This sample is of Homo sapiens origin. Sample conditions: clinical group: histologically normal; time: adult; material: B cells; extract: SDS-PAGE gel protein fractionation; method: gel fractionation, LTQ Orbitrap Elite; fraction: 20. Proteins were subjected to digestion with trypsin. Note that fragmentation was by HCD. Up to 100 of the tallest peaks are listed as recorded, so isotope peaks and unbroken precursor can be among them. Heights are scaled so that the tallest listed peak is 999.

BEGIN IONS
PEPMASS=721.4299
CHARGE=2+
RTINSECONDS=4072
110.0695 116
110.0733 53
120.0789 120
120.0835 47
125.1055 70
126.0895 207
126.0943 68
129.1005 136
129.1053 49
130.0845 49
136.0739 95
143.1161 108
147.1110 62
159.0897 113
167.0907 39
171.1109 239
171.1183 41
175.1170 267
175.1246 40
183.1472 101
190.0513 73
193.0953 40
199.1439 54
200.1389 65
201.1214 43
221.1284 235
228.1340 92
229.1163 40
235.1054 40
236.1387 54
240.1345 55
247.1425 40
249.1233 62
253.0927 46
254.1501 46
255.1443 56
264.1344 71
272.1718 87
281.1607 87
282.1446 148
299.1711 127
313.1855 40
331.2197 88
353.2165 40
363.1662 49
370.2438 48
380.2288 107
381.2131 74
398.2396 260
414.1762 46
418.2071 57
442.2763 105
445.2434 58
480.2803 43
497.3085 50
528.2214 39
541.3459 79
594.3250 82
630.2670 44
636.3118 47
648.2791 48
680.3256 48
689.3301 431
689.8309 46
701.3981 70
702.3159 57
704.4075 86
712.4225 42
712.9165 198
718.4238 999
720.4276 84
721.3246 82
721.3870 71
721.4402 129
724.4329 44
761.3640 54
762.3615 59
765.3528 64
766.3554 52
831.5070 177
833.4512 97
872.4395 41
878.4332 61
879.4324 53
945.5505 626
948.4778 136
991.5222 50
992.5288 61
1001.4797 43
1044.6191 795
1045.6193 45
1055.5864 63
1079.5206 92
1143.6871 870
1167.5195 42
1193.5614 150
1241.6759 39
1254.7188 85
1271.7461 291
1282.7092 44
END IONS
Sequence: (+42.01)-KQVVNIPSFIVR
Confidence: very high
Theoretical neutral mass: 1440.8453 Da; Backbone bonds with an ion: 8 of 11; Source protein: Small ribosomal subunit protein uS4 (RPS9, P46781); Location: 139-150; Protein's organism: Homo sapiens; Residues the ladder does not order: P7-F9, I10-V11
Matched peaks:
120.0789 F immonium
143.1161 a1
171.1109 b1
175.1170 y1
199.1439 int VV
200.1389 int QV-CO
228.1340 int QV
235.1054 int SF
281.1607 b2-H2O
282.1446 b2-NH3
299.1711 b2
313.1855 int VVN
370.2438 a3
380.2288 b3-H2O
381.2131 b3-NH3
398.2396 b3
445.2434 int IPSF
480.2803 b4-NH3
497.3085 b4
594.3250 b5-NH3
701.3981 y6-NH3
712.4225 parent-H2O++
712.9165 parent-NH3++
718.4238 y6
724.4329 b6
831.5070 y7
945.5505 y8
1044.6191 y9
1045.6193 y9 iso1
1055.5864 b9
1143.6871 y10
1254.7188 y11-NH3
1271.7461 y11